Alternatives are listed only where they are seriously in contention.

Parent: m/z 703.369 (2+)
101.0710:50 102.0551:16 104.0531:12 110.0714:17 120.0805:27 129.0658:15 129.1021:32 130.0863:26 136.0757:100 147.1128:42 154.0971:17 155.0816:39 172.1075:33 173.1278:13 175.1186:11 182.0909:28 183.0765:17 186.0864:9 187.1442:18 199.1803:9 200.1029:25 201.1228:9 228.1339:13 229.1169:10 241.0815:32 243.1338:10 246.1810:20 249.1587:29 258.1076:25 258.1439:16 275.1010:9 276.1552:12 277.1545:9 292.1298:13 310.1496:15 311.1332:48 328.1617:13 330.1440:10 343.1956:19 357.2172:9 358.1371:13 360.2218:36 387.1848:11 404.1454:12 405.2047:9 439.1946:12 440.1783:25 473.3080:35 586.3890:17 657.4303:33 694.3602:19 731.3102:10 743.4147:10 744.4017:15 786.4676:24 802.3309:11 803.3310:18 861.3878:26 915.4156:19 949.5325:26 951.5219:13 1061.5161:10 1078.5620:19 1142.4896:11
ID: QAQEYEALLNVK
Estimated probability: 0.99
Elemental formula: C62H100N16O21
Calculated mass: 1404.7249 Da
Matched intensity: 59%
Bond coverage: 10 of 11
Measured neutral mass: 1404.723 Da
Order not fixed by the main ion series: Q1-A2
Ions assigned: 147.1128 y1, 246.1810 y2, 360.2218 y3, 473.3080 y4, 586.3890 y5, 657.4303 y6, 786.4676 y7, 949.5325 y8, 200.1029 b2, 328.1617 b3, 129.1021 y1-H2O, 130.0863 y1-NH3, 343.1956 y3-NH3, 182.0909 b2-H2O, 183.0765 b2-NH3, 310.1496 b3-H2O, 311.1332 b3-NH3, 439.1946 b4-H2O, 440.1783 b4-NH3, 802.3309 b7-H2O, 915.4156 b8-H2O, 101.0710 a1, 172.1075 a2, 694.3602 p-H2O++, 228.1339 internal LN, 258.1076 internal QE, 102.0551 imm(E), 136.0757 imm(Y)

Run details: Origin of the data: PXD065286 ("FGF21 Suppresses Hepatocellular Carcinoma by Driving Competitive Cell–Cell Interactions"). Sample organism: Canis lupus familiaris. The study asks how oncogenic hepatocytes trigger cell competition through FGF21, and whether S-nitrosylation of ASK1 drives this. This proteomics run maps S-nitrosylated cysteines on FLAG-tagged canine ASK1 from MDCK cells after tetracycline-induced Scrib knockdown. Recorded for this sample: strain: MDCK; material: cells; genotype: FLAG-tagged ASK1 stable expression with tetracycline-inducible Scrib shRNA; extract: biotin switch, anti-FLAG immunoprecipitation of ASK1, trypsin digest. Proteins were proteolysed with trypsin. Run on Q Exactive.